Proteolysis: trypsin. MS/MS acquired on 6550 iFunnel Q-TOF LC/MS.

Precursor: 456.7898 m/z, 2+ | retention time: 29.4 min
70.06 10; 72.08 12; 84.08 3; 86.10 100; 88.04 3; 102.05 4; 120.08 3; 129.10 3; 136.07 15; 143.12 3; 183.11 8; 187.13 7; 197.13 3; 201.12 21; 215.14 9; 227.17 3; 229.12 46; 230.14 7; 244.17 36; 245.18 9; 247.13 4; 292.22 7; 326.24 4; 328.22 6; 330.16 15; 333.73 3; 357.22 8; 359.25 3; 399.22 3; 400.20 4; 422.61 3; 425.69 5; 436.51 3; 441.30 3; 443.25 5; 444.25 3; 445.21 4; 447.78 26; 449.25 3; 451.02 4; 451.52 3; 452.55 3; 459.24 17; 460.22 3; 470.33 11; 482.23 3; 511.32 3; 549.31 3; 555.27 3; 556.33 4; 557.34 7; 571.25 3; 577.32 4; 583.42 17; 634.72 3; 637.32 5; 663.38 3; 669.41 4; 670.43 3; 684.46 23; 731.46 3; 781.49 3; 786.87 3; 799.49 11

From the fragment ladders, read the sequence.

At charge 2+, a precursor m/z of 456.7898 gives a neutral mass of 911.565 Da.

y ions, from the C-terminus, starting at water plus a proton (19.018):
y2 244.17: +225.15 = maybe K + P; order not shown
y4 470.33: +226.16 = a mass that would fit L/I + L/I
y5 583.42: +113.09 = L/I
y6 684.46: +101.04 = T
y7 799.49: +115.03 = D
Difference between MH+ and the last y ion: 113.08 = L/I

b ladder from the N-terminus, baseline proton = 1.007:
b2 229.12: +228.11 = maybe D + L/I, or E + V, or M + P; order not shown
b3 330.16: +101.04 = T
b4 443.25: +113.09 = L/I
b5 556.33: +113.08 = L/I
b6 669.41: +113.08 = L/I
(MH+ - H2O) less the final b ion: 225.15 = maybe K + P; order not shown

These singly charged ions give only part of the sequence: LDTLLL<225.15>. Read L as L or I.

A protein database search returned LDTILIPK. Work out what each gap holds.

225.15 = PK (calculated 225.148)
The whole peptide comes to 911.569 Da, against 911.565 measured.

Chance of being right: 99%
Labelled peaks: immonium P 70.06; immonium K-NH3 84.08; immonium L/I 86.10; a2 201.12; TI internal 215.14; IL internal 227.17; b2 229.12; y2 244.17; y5^2 292.22; TIL internal 328.22; b3 330.16; y6-H2O^2 333.73; TILI internal 441.30; b4 443.25; precursor-H2O^2 447.78; y4 470.33; b5 556.33; y5 583.42; b6 669.41; y6 684.46; y7-H2O 781.49; y7 799.49